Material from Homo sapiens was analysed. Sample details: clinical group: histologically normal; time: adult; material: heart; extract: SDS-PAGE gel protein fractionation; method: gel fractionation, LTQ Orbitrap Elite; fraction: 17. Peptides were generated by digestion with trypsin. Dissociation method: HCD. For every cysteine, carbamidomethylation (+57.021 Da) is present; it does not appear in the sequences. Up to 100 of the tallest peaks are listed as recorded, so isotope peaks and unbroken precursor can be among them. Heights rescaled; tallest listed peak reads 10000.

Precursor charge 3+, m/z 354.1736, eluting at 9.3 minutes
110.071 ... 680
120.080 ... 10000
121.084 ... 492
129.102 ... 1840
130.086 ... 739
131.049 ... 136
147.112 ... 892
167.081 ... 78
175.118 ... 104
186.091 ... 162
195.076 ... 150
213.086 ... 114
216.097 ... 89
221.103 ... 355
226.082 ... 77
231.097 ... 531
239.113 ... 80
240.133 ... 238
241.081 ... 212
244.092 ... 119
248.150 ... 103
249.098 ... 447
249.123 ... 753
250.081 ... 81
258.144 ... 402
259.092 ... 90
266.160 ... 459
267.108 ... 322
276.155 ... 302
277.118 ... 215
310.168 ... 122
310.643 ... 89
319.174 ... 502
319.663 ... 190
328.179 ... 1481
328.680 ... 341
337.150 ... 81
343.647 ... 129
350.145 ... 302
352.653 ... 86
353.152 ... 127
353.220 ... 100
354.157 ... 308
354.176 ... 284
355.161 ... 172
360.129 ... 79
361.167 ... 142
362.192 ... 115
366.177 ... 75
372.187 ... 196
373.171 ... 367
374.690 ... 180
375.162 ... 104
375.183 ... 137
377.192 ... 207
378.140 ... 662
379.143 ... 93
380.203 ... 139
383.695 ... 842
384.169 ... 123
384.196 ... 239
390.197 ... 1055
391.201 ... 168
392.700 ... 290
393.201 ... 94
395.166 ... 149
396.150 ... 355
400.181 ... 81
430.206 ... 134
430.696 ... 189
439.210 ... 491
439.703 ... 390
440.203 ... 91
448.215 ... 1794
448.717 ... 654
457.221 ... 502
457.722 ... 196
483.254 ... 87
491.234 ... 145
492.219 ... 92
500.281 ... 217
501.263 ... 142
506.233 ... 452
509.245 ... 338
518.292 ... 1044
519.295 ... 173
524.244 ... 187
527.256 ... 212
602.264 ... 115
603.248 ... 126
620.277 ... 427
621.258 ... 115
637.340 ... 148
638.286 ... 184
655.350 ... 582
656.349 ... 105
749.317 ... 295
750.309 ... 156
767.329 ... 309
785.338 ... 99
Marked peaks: y1 = 147.112; y2 = 276.155; y3 = 390.197; y4 = 518.292; y5 = 655.350; y5++ = 328.179; y6++ = 392.700; y7++ = 457.221; b2 = 277.118; y1-H2O = 129.102; y1-NH3 = 130.086; y2-H2O = 258.144; y3-H2O = 372.187; y3-NH3 = 373.171; y4-H2O = 500.281; y4-NH3 = 501.263; y5-H2O = 637.340; y5-H2O++ = 319.174; y5-NH3++ = 319.663; y6-H2O++ = 383.695; y7-H2O++ = 448.215; a2 = 249.123; int(NE-CO) = 216.097; int(NE-H2O) = 226.082; int(EE-CO) = 231.097; int(EH-CO) = 239.113; int(EE-H2O) = 241.081; int(NE) = 244.092; int(EH-H2O) = 249.098; int(EE) = 259.092; int(HK) = 266.160; int(EH) = 267.108; int(EEH-H2O) = 378.140; int(HKN) = 380.203; int(EEH) = 396.150; int(EHKN) = 509.245; int(EEHK) = 524.244; imm. H = 110.071; imm. F = 120.080; imm. F isotope = 121.084; y5++ isotope = 328.680; int(EEH-H2O) isotope = 379.143; y6-H2O++ isotope = 384.196; y3 isotope = 391.201; y6++ isotope = 393.201; y7-H2O++ isotope = 448.717; y7++ isotope = 457.722; y4 isotope = 519.295; y5 isotope = 656.349
Peptide call: FEEHKNEK [99%]
PTMs: none; Chemical formula: C46H69N13O16; Calculated mass: 1059.4985 Da; Share of listed intensity explained: 78%; Bonds covered: 7 of 7; Observed mass: 1059.499 Da